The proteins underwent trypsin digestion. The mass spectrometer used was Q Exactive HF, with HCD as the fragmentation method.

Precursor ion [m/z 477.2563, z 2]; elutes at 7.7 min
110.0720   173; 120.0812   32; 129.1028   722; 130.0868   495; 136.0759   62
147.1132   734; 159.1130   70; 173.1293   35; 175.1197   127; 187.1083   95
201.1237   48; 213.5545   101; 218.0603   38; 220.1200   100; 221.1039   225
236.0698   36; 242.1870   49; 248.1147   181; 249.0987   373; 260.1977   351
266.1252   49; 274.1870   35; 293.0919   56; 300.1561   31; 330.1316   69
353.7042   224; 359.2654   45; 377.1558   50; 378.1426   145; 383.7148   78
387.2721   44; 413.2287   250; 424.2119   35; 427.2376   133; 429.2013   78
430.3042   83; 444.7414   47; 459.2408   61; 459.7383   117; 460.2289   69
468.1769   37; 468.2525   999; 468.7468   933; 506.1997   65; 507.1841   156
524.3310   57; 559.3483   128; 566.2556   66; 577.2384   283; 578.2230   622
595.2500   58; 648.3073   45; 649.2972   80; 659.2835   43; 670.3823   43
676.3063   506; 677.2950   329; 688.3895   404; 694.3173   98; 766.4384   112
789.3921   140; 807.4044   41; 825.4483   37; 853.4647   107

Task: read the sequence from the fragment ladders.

At charge 2+, a precursor m/z of 477.2563 gives a neutral mass of 952.498 Da.

Series: y; read from: C-terminus; start: water plus a proton (19.018):
y1 147.1132: +128.0954 = K
y2 260.1977: +113.0845 = L/I
y3 359.2654: +99.0677 = V
y4 430.3042: +71.0388 = A
y5 559.3483: +129.0441 = E
y6 688.3895: +129.0412 = E
y7 825.4483: +137.0588 = H
Subtracting the last y ion from MH+: 128.06 = Q

For the b series, read from the N-terminus and start from a proton (1.007):
b2 266.1252: +265.1179 = a gap that could be H + Q
b? 595.2500: +329.1248 = residues not identified by this step
b? 694.3173: +99.0673 = V
b? 807.4044: +113.0871 = L/I
Step from the last b ion to MH+ less water: 128.09 = K

The matching peptide is QHEEAVIK; 952.498 Da is its calculated mass. Telling L from I takes more than these masses.

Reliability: 0.99
Ions assigned:
m/z 147.1132: y1 +K
m/z 260.1977: y2 +I
m/z 359.2654: y3 +V
m/z 430.3042: y4 +A
m/z 559.3483: y5 +E
m/z 688.3895: y6 +E
m/z 825.4483: y7 +H
m/z 413.2287: y7++
m/z 266.1252: b2 +QH
m/z 595.2500: b5 +EEA
m/z 694.3173: b6 +V
m/z 807.4044: b7 +I
m/z 129.1028: y1-H2O
m/z 130.0868: y1-NH3
m/z 242.1870: y2-H2O
m/z 670.3823: y6-H2O
m/z 248.1147: b2-H2O
m/z 249.0987: b2-NH3
m/z 377.1558: b3-H2O
m/z 378.1426: b3-NH3
m/z 506.1997: b4-H2O
m/z 507.1841: b4-NH3
m/z 577.2384: b5-H2O
m/z 578.2230: b5-NH3
m/z 676.3063: b6-H2O
m/z 677.2950: b6-NH3
m/z 789.3921: b7-H2O
m/z 468.2525: precursor-H2O++
m/z 468.7468: precursor-NH3++
m/z 300.1561: int. EAV
m/z 330.1316: int. EEA
m/z 429.2013: int. EEAV
m/z 110.0720: imm. H